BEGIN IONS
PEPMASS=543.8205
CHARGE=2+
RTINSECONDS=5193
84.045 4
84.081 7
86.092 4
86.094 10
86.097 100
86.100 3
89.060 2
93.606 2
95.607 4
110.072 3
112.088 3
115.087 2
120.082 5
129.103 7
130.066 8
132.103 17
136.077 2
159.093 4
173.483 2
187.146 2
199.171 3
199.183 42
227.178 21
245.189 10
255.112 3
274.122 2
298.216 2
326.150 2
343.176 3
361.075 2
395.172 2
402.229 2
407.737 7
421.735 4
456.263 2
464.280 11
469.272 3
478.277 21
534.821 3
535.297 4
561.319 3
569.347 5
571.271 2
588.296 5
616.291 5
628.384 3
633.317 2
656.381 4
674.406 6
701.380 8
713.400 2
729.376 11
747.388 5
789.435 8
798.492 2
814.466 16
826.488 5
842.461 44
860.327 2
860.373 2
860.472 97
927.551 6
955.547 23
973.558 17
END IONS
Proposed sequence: LLADRSWLL, 99%
PTMs: none
Cleavages seen: 8 of 8
Protein's organism: Homo sapiens
Measured neutral mass: 1085.626 Da
Peak labels:
  132.103 y1+
  245.189 y2+
  674.406 y5+
  789.435 y6+
  860.472 y7+
  973.558 y8+
  227.178 b2+
  298.216 b3+
  569.347 b5+
  656.381 b6+
  842.461 b7+
  421.735 b7++
  955.547 b8+
  478.277 b8++
  469.272 b8-H2O++
  199.183 a2+
  628.384 a6+
  814.466 a7+
  927.551 a8+
  534.821 parent-H2O++
  274.122 int SW
  343.176 int ADR
  456.263 int LADR
  86.097 imm(L/I)
  112.088 imm(R-NH3)
  159.093 imm(W)

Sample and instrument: Biological source: Homo sapiens. The sample: run type: fraction series; strain: SK-N-MC expressing HLA-A*02:01; material: cells; health: Ewing sarcoma; treatment: interferon gamma; dose: 100 IU/mL; time: 24 h; extract: HLA class I peptides (bb7.2 immunoprecipitation); fraction: 5. Data were acquired on peptides that had not been treated with a protease. MS2 spectra: HCD, acquired on Orbitrap Fusion.